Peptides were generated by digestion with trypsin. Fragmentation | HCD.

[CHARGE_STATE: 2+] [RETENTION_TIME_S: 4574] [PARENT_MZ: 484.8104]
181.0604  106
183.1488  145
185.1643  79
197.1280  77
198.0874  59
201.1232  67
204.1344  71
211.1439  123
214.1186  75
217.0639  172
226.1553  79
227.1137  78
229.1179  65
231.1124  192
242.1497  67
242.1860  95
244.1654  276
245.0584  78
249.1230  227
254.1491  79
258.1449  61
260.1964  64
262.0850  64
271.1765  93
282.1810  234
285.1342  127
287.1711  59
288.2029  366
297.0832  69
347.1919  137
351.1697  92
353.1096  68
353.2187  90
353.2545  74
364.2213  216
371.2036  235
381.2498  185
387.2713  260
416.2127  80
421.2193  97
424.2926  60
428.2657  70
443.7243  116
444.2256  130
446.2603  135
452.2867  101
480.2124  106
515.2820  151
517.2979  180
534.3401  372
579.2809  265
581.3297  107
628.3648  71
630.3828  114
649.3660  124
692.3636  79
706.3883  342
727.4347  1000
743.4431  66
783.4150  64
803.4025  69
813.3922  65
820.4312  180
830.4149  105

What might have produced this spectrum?
LKPLAVAEK (0.99)

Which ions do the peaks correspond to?
727.4347	y_7
282.1810	int(PLA)
364.2213	y_7(2+)
381.2498	int(PLAV)
517.2979	y_5
347.1919	y_3
446.2603	y_4
630.3828	y_6
581.3297	int(PLAVAE)
452.2867	int(PLAVA)
242.1860	b_2
428.2657	y_8(2+)
242.1497	int(AVA)
258.1449	y_2-18

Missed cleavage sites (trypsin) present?
It has none.

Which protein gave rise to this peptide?
Small ribosomal subunit protein uS9 (rpsI, Q8KBK5), residues 48 to 56.